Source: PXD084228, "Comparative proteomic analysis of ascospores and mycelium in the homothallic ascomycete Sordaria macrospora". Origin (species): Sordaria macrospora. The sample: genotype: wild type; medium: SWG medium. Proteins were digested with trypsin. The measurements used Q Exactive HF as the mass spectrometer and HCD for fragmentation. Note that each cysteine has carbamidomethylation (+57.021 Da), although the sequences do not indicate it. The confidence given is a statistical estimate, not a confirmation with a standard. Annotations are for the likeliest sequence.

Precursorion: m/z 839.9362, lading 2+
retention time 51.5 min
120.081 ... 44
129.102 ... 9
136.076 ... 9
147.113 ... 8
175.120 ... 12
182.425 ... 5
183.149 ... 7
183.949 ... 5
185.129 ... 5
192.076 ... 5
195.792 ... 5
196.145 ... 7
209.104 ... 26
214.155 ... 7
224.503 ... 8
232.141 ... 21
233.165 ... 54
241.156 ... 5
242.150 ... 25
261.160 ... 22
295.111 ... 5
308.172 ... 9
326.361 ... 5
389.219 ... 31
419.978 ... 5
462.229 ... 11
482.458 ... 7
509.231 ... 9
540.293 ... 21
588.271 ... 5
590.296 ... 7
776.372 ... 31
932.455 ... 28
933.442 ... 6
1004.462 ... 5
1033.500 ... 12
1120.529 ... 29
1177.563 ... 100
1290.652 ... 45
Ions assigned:
y1 +R	175.120
y2 +G	232.141
y4 +TE	462.229
y5 +Q	590.296
y6 +W	776.372
y8 +GV	932.455
y9 +T	1033.500
y10 +S	1120.529
y11 +G	1177.563
y12 +L	1290.652
b2 +FI	261.160
b3 +Q	389.219
a2	233.165
internal IQ-CO	214.155
internal IQ	242.150
F immonium	120.081
Likeliest peptide: FIQLGSTGVWQTEGR, 99%
Modifications: none
Formula: C75H115N21O23
Calculated monoisotopic mass: 1677.8475 Da
Error: +6.2 ppm
Intensity explained: 72%
Organism: Sordaria macrospora
Observed mass: 1677.858 Da
Residues the ladder does not order: F1-I2, G8-V9, T12-E13